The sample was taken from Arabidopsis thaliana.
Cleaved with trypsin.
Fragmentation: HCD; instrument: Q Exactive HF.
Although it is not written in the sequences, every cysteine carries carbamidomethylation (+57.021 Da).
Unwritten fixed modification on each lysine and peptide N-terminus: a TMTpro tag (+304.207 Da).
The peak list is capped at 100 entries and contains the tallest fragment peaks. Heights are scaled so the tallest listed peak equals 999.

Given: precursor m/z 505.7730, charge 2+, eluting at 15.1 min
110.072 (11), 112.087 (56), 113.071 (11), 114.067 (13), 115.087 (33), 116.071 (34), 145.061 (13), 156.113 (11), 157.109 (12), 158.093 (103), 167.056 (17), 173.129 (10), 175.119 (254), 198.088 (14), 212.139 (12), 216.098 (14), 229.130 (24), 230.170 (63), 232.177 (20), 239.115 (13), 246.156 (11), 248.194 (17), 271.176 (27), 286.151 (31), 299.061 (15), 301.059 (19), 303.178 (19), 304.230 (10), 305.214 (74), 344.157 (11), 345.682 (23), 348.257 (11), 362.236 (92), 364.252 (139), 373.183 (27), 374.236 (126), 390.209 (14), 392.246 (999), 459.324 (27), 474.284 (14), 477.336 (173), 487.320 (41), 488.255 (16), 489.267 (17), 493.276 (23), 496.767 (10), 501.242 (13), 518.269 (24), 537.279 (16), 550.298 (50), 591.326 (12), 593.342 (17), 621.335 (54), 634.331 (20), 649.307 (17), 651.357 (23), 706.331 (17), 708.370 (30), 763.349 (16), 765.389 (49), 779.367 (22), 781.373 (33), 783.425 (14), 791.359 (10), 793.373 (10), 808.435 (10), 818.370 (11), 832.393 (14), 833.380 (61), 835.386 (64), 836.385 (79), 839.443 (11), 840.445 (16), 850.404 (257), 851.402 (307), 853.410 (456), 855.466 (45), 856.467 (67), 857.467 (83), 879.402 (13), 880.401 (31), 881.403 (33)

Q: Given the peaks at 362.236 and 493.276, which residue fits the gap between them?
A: The separation is 131.040, consistent with methionine (M) at residue mass 131.040.

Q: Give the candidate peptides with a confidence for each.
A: GMGASGAR
ID confidence: 99%

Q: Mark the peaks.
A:
| m/z | ion |
|---|---|
| 112.087 | R-NH3 immonium |
| 157.109 | y1-H2O |
| 158.093 | y1-NH3 |
| 175.119 | y1 |
| 229.130 | y2-NH3 |
| 246.156 | y2 |
| 286.151 | y3-NH3 |
| 303.178 | y3 |
| 305.214 | whole tag |
| 362.236 | b1 |
| 373.183 | y4-NH3 |
| 390.209 | y4 |
| 493.276 | b2 |
| 496.767 | p-H2O++ |
| 501.242 | y6-NH3 |
| 518.269 | y6 |
| 550.298 | b3 |
| 593.342 | a4 |
| 621.335 | b4 |
| 649.307 | y7 |
| 708.370 | b5 |
| 765.389 | b6 |

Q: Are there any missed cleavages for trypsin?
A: The peptide contains none.

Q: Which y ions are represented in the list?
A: y1, y2, y3, y4, y6 and y7.